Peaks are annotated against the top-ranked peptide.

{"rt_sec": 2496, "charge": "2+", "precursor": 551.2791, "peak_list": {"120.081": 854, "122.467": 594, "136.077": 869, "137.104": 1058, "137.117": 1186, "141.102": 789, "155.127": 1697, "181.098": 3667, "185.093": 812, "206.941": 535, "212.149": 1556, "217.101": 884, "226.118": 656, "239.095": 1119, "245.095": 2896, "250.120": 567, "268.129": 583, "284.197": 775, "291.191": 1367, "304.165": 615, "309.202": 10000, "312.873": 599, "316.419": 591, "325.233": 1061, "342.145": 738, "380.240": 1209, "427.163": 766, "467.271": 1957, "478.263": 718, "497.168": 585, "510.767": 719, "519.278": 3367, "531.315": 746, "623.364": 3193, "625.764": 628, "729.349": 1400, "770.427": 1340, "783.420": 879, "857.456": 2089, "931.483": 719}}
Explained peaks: 155.127 y1 +K(+8.01), 212.149 y2 +G, 309.202 y3 +P, 380.240 y4 +A, 467.271 y5 +S, 623.364 y7 +GV, 770.427 y8 +F, 857.456 y9 +S, 245.095 b2 +M(+15.99)P, 137.117 y1-H2O, 291.191 y3-H2O, 181.098 b2-CH4SO, 268.129 b3-CH4SO, 217.101 a2, 519.278 precursor-CH4SO++, 185.093 PS internal, 226.118 APG internal, 304.165 FGV internal, 120.081 imm. F
Top hit: M(+15.99)PSFGVSAPGK(+8.01)
Reliability: 99%
Mods: oxidation on M1 and a heavy SILAC label on K11; Precursor mass error: +1.9 ppm; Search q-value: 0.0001; Precursor neutral mass: 1100.544 Da; Order not fixed by the main ion series: M1-P2, G5-V6

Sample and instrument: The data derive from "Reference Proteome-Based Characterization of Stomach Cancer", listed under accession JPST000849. The sample material stems from Homo sapiens. The sample: strain: MKN-45; material: cells; health: stomach cancer; fraction: fraction 7. The protein sample was treated with trypsin for digestion. Acquisition: HCD on Q Exactive.